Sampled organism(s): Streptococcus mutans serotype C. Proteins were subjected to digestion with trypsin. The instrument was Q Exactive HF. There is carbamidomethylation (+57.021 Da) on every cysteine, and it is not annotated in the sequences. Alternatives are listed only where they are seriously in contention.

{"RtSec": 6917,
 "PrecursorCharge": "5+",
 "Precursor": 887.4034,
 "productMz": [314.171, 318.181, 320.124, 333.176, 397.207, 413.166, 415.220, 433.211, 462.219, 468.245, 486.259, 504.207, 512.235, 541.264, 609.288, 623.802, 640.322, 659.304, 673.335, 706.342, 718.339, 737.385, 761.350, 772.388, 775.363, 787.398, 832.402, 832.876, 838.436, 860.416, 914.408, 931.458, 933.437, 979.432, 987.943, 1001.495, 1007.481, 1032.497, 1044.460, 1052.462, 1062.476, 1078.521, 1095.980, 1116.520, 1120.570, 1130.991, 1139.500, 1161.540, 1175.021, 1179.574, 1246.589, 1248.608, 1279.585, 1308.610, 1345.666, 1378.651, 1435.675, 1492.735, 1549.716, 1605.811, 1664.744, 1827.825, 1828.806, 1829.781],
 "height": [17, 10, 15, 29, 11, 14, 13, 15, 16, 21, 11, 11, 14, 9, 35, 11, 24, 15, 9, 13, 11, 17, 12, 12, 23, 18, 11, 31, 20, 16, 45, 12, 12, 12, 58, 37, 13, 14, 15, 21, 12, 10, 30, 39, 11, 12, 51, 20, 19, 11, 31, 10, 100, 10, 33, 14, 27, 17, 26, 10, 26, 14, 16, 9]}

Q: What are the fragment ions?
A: [(333.176, "y3"), (462.219, "y4"), (609.288, "y5"), (737.385, "y6"), (838.436, "y7"), (1001.495, "y8"), (1116.520, "y9"), (1279.585, "y10"), (1378.651, "y11"), (1435.675, "y12"), (718.339, "y12^2"), (1549.716, "y13"), (775.363, "y13^2"), (1664.744, "y14"), (832.876, "y14^2"), (914.408, "y15^2"), (987.943, "y16^2"), (1052.462, "y17^2"), (1095.980, "y18^2"), (1139.500, "y19^2"), (1175.021, "y20^2"), (314.171, "b3"), (415.220, "b4"), (486.259, "b5"), (706.342, "b7"), (1246.589, "b12"), (623.802, "b12^2"), (1345.666, "b13"), (673.335, "b13^2"), (1492.735, "b14"), (1605.811, "b15"), (979.432, "y16-NH3^2"), (1130.991, "y19-NH3^2"), (397.207, "b4-H2O"), (468.245, "b5-H2O"), (318.181, "int FLG"), (320.124, "int GFD"), (413.166, "int PGEE"), (433.211, "int LGFD"), (512.235, "int PGEEV"), (659.304, "int PGEEVF")]

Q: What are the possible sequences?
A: AIETAGYKPGEEVFLGFDCASSEFYDNGVYDYTKFEGEK, confident, 99%

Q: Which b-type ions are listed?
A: b3, b4, b5, b7, b12, b13, b14 and b15.

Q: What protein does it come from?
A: Enolase (eno, Q8DTS9), residues 225 to 263.

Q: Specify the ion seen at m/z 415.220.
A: The signal at m/z 415.220 is annotated b4: the first 4 residues (AIET), charge 1+.

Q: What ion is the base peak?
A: m/z 1279.585 is due to y10, that is, the last 10 residues (YDYTKFEGEK), charge 1+.